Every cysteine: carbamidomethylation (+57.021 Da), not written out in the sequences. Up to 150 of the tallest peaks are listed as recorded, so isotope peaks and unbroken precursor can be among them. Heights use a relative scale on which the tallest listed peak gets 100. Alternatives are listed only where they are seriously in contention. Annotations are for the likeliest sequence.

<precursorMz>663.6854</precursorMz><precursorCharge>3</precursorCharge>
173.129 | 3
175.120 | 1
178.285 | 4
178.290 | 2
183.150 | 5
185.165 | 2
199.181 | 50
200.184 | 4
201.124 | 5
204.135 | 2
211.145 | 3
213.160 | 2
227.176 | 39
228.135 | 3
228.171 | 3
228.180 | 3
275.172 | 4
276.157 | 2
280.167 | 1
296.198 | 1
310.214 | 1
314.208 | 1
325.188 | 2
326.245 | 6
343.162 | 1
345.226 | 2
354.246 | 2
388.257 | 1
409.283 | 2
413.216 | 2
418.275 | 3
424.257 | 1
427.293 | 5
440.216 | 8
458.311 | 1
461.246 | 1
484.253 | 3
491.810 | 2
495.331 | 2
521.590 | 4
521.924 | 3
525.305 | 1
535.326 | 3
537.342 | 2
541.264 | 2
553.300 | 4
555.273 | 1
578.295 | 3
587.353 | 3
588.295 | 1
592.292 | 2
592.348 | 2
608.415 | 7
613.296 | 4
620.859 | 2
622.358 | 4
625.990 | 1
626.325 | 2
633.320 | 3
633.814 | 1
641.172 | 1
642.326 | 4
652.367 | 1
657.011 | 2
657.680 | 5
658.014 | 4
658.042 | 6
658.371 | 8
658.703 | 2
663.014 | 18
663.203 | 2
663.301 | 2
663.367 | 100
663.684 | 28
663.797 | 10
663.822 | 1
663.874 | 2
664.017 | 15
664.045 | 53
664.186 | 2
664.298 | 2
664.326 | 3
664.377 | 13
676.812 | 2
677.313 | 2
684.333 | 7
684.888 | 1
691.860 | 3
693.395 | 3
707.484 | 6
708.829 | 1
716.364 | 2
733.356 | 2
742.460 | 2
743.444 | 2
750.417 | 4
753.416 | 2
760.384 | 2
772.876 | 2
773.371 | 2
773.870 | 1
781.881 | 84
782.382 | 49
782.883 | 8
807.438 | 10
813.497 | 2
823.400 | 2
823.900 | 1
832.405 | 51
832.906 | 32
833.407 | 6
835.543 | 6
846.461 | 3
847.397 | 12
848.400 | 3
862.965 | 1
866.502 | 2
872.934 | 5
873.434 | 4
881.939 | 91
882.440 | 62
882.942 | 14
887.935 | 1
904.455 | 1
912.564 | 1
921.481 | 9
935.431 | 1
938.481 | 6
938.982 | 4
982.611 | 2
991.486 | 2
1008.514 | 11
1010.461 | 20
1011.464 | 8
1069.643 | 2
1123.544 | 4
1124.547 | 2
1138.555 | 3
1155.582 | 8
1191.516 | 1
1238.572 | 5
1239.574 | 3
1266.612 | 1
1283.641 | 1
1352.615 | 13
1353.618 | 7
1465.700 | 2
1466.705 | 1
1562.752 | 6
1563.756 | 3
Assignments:
- y_2 +EK, 276.157
- y_3 +H, 413.216
- y_4 +A, 484.253
- y_5 +E, 613.296
- y_6 +A, 684.333
- y_7 +Y, 847.397
- y_8 +Y, 1010.461
- y_9 +I, 1123.544
- y_10 +D, 1238.572
- y_11 +N, 1352.615
- y_11^2+, 676.812
- y_12 +I, 1465.700
- y_12^2+, 733.356
- y_13 +P, 1562.752
- y_13^2+, 781.881
- y_14^2+ +T, 832.405
- y_14^3+, 555.273
- y_15^2+ +V, 881.939
- y_15^3+, 588.295
- y_16^2+ +I, 938.481
- y_16^3+, 625.990
- b_2 +II, 227.176
- b_3 +V, 326.245
- b_4 +T, 427.293
- b_8, 866.502
- y_13-H2O^2+, 772.876
- y_13-NH3^2+, 773.371
- y_14-H2O^2+, 823.400
- y_15-H2O^2+, 872.934
- b_4-H2O, 409.283
- a_2, 199.181
- p-H2O^3+, 657.680
- p^3+, 663.684
- int. VT-CO, 173.129
- int. PI-CO, 183.150
- int. IV-CO, 185.165
- int. VT, 201.124
- int. PI, 211.145
- int. IV, 213.160
- int. IN, 228.135
- int. IVT-H2O, 296.198
- int. IVT, 314.208
- int. PIN, 325.188
- int. IND, 343.162
- int. PIND, 440.216
- int. PINDI, 553.300
- int. PINDIY, 716.364
- a_2 isotope, 200.184
- b_2 isotope, 228.180
- y_16^3+ isotope, 626.325
- p-H2O^3+ isotope, 658.014
- y_11^2+ isotope, 677.313
- y_13-NH3^2+ isotope, 773.870
- y_13^2+ isotope, 782.382
- y_13^2+ 2nd isotope, 782.883
- y_14-H2O^2+ isotope, 823.900
- y_14^2+ isotope, 832.906
- y_14^2+ 2nd isotope, 833.407
- y_7 isotope, 848.400
- y_15-H2O^2+ isotope, 873.434
- y_15^2+ isotope, 882.440
- y_15^2+ 2nd isotope, 882.942
- y_16^2+ isotope, 938.982
- y_8 isotope, 1011.464
- y_9 isotope, 1124.547
- y_10 isotope, 1239.574
- y_11 isotope, 1353.618
- y_12 isotope, 1466.705
- y_13 isotope, 1563.756
Top candidate: IIVTPINDIYYAEAHEK
How sure: 0.99
Precursor error: +4.5 ppm; Matched intensity: 64%; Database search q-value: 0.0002; Protein: Transcriptional regulatory protein YpdB (ypdB, P0AE40); Residues: 147-163
Probably co-isolated: VKAPVIVQFSNGGASFIAGK (3+), giving y_2 204.135, b_2 228.171, y_3 275.172, y_4 388.257, b_5 495.331, y_5 535.326, b_6 608.415, y_6 622.358, y_7 693.395, b_7 707.484, y_8 750.417, y_9 807.438, b_8 835.543, y_10 921.481, b_9 982.611, y_11 1008.514, b_10 1069.643, y_12 1155.582, y_13 1283.641

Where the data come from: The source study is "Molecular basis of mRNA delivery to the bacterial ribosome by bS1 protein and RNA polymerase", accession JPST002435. The sample analysed here came from Escherichia coli. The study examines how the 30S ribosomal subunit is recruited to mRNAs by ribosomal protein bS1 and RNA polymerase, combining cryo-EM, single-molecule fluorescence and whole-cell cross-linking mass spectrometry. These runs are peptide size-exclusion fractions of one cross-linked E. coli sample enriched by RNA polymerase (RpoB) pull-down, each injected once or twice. The sample: fraction: peptide SEC fraction 9. The proteins underwent trypsin digestion. Run on Orbitrap Fusion Lumos, fragmented with HCD.